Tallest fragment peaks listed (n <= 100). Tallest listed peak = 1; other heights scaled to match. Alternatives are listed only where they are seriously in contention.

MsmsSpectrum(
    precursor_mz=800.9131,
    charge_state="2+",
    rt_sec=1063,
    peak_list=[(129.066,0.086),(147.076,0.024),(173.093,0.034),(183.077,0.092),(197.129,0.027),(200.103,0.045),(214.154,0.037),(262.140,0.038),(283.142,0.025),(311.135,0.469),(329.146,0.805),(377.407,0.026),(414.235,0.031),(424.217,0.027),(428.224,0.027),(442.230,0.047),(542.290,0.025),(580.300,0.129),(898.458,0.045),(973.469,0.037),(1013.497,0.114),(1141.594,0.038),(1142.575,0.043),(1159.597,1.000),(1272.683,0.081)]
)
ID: EAQIPTTNKEQVDK
Chance of being right: 0.60
Labelled peaks:
ion	m/z
a2	173.09
b2-H2O	183.08
int. AQ	200.10
y2	262.14
b3-H2O	311.14
b3	329.15
a4	414.24
b4-H2O	424.22
b4	442.23
int. PTTNK	542.29
y10^2+	580.30
y10-H2O	1141.59
y10-NH3	1142.58
y10	1159.60
y11	1272.68

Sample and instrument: Sample source (organism): Paracoccus denitrificans PD1222. The study asks how marine Proteobacteria assimilate glyoxylate derived from glycolate, and proposes the β-hydroxyaspartate cycle. The proteome of Paracoccus denitrificans grown on glycolate was compared with growth on succinate, with four replicate cultures per carbon source. Sample conditions: strain: PD1222; material: cells; time: mid-exponential phase; extract: SDS lysate, tryptic peptides (SP3). The proteins were cleaved with trypsin. The instrument used was Q Exactive.